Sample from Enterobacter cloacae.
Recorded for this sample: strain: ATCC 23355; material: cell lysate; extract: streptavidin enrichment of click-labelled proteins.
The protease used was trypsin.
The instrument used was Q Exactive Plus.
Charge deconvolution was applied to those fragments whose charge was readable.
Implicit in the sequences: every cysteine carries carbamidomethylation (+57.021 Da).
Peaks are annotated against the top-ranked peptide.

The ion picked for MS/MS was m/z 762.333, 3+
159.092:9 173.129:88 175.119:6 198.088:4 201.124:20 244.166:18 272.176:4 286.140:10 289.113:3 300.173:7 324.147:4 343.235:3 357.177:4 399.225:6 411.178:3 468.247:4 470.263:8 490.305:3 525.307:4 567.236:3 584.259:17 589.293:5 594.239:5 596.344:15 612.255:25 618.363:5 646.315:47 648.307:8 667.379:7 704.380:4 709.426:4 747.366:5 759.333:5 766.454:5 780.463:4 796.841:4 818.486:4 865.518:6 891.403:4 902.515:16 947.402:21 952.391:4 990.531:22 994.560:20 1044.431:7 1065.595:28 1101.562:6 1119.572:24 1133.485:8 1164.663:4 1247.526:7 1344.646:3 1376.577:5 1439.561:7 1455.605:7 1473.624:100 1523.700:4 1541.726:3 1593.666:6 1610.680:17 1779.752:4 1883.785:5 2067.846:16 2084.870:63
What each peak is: 175.119 y(1); 589.293 y(4); 646.315 y(5); 947.402 y(8); 1133.485 y(9); 1247.526 y(10); 1376.577 y(11); 1473.624 y(12); 1610.680 y(13); 1883.785 y(15); 2084.870 y(17); 201.124 b(2); 1455.605 y(12)-H2O; 1593.666 y(13)-NH3; 796.841 y(13)-H2O²⁺; 2067.846 y(17)-NH3; 173.129 a(2); 289.113 internal SNS; 324.147 internal WH; 411.178 internal SWH; 159.092 immonium W
Best match: TVSNSWHPENWGEDGPWMR
Chance of being right: 0.99
Modifications: none
Chemical formula: C101H137N29O31S
Share of listed intensity explained: 56%
Taxon: Enterobacter cloacae
Observed mass: 2283.977 Da
Stretches of unproven order: T1-V2, S3-N4, S5-W6, G12-D14, P16-M18